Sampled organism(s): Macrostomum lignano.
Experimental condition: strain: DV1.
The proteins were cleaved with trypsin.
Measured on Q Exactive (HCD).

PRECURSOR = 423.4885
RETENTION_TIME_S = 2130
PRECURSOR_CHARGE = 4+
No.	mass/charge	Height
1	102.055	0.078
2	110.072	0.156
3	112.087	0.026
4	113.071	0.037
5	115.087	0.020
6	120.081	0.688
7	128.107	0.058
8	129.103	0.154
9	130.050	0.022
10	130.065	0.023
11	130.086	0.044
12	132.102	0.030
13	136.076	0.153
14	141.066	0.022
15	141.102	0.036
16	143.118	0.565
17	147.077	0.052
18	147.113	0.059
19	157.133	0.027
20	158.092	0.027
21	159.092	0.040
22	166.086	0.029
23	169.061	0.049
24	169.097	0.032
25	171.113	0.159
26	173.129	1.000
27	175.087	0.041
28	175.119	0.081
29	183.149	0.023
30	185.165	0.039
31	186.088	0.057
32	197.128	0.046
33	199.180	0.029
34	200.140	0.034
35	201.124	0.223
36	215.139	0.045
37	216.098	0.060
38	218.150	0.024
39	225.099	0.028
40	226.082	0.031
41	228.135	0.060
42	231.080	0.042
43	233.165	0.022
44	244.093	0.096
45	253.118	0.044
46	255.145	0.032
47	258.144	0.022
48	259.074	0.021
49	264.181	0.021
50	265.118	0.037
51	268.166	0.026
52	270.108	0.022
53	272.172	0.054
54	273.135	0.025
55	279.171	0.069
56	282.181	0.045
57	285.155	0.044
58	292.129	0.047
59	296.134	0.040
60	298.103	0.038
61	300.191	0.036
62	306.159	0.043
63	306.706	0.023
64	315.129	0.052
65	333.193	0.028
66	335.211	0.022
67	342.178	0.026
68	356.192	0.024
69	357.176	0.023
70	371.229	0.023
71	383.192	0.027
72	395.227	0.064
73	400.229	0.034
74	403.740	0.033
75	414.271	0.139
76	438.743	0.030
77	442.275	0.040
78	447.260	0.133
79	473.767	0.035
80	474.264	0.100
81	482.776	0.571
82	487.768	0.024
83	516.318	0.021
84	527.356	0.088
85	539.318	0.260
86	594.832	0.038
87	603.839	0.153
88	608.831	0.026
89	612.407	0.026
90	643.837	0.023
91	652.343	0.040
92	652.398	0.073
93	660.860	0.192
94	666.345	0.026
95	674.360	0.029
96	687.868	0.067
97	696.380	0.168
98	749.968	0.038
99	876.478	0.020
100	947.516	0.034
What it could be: {"SLVANEIASHLRQPR": "99%"}
Mods: none | Molecular formula: C72H123N25O22 | Precursor mass error: -1.5 ppm | Backbone bonds with an ion: 12 of 14 | Protein match: Uncharacterized protein (BOX15_Mlig032554g6, A0A267H4V9) | Protein's organism: Macrostomum lignano | Residues whose order the peaks leave open: S1-L2, L11-R12
Assigned peaks:
175.119: y1
272.172: y2
400.229: y3
335.211: y5++
403.740: y6++
447.260: y7++
482.776: y8++
539.318: y9++
603.839: y10++
660.860: y11++
696.380: y12++
201.124: b2
300.191: b3
371.229: b4
158.092: y1-NH3
255.145: y2-NH3
395.227: y6-NH3++
876.478: y7-NH3
438.743: y7-NH3++
947.516: y8-NH3
473.767: y8-H2O++
474.264: y8-NH3++
594.832: y10-H2O++
652.343: y11-NH3++
687.868: y12-NH3++
282.181: b3-H2O
173.129: a2
143.118: int. VA-CO
171.113: int. VA
186.088: int. AN
216.098: int. NE-CO
225.099: int. SH
226.082: int. NE-H2O
244.093: int. NE
285.155: int. VAN
296.134: int. ASH
315.129: int. ANE
357.176: int. NEI
102.055: imm(E)
110.072: imm(H)
112.087: imm(R-NH3)